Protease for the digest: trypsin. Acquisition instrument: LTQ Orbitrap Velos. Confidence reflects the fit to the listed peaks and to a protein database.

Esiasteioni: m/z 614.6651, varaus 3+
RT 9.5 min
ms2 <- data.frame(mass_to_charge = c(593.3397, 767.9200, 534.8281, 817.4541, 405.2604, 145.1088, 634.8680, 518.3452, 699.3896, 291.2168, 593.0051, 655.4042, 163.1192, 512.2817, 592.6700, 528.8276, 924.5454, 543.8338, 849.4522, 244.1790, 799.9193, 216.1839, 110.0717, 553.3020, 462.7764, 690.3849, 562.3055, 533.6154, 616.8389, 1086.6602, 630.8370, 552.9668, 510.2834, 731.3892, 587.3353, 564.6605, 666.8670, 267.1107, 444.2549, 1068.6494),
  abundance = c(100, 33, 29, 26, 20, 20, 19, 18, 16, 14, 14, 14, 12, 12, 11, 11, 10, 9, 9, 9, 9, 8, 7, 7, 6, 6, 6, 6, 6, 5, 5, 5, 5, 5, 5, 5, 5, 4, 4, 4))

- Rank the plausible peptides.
  [iTRAQ4plex]-VHEM[Oxidation]EK[iTRAQ4plex]EHLNK[iTRAQ4plex]
ID confidence: 99%

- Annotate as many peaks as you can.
  593.3397: p-CH4SO^3; 767.9200: y10-CH4SO^2; 405.2604: y2; 145.1088: intact tag; 634.8680: y8-CH4SO^2; 518.3452: y3; 699.3896: y9-CH4SO^2; 291.2168: y1; 655.4042: y4; 528.8276: y6^2; 244.1790: b1; 799.9193: y10^2; 216.1839: a1; 110.0717: immonium H; 533.6154: y10^3; 510.2834: b3; 731.3892: y9^2; 666.8670: y8^2; 267.1107: int(HE)